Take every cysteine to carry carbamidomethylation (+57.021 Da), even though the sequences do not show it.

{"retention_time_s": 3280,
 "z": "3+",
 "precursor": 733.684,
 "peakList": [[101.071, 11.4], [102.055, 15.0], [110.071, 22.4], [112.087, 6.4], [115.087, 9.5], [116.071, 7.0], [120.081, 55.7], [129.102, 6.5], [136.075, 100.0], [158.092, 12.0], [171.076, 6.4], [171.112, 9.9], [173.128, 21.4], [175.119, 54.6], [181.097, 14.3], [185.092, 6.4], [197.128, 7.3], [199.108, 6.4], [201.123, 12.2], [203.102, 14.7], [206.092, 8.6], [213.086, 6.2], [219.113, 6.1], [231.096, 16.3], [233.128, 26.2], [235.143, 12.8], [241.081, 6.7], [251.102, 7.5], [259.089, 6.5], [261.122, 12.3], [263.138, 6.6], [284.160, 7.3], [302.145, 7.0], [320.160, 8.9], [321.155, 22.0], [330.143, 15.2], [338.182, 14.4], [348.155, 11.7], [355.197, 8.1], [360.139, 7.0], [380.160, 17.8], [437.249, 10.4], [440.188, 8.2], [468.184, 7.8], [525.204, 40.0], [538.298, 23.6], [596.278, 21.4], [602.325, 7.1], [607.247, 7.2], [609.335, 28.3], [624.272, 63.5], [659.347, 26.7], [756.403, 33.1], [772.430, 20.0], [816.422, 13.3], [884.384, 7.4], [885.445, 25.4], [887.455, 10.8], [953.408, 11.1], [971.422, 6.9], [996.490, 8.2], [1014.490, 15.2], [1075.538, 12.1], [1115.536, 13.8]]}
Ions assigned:
175.12,y1
338.18,y2
437.25,y3
538.30,y4
609.34,y5
756.40,y6
885.45,y7
1014.49,y8
1115.54,y9
468.18,b4
525.20,b5
624.27,b6
884.38,b8
971.42,b9
158.09,y1-17
321.16,y2-17
607.25,b6-17
953.41,b9-18
440.19,a4
596.28,a6
173.13,internal-SL-28
197.13,internal-VP
201.12,internal-SL
203.10,internal-TE-28
213.09,internal-TE-18
219.11,internal-FA
231.10,internal-TE
233.13,internal-PY-28
235.14,internal-VY-28
251.10,internal-YS
261.12,internal-PY
263.14,internal-VY
320.16,internal-FAT
330.14,internal-PYS-18
348.16,internal-PYS
360.14,internal-TEE
102.06,E immonium
110.07,H immonium
112.09,R-17 immonium
120.08,F immonium
136.08,Y immonium
Potential peptides:
1) SENHGVPYSLTEEFATVYR [0.99]
Share of listed intensity explained: 77%

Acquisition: Protease: trypsin. Which fragmentation method? HCD.